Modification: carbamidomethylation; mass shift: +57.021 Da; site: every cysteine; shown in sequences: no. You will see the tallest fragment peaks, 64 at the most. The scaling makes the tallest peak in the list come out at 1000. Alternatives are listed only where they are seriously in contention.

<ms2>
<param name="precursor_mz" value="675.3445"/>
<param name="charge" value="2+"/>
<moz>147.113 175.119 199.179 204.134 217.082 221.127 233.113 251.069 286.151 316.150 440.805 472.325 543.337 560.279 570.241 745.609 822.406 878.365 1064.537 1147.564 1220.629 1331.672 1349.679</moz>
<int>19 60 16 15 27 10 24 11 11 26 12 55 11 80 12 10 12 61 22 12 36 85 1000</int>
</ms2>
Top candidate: ERAEYNDLLAR (prob. 90%)
Molecular formula: C57H92N18O20; Theoretical neutral mass: 1348.6735 Da; Share of listed intensity explained: 76%; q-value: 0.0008; Protein match: Nuclear anchorage protein 1 (anc-1, Q9N4M4); Taxon: Caenorhabditis elegans; Residues whose order the peaks leave open: A3-D7, L8-A10
Marked peaks: 175.119 -> y1; 472.325 -> y4; 1064.537 -> y9; 1220.629 -> y10; 286.151 -> b2; 878.365 -> b7; 1349.679 -> prec

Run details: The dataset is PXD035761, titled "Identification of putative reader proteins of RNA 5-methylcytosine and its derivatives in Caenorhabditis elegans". organism=Caenorhabditis elegans. Sample details: material: whole worm lysate, RNA bait pulldown; time: gravid adult; medium: NGM plates with E. coli HB101. The peptides come from proteins digested with trypsin. Measurements were performed with Q Exactive as the instrument. Peaks come from MaxQuant's processed lists, in which most multiply charged fragments are given as 1+.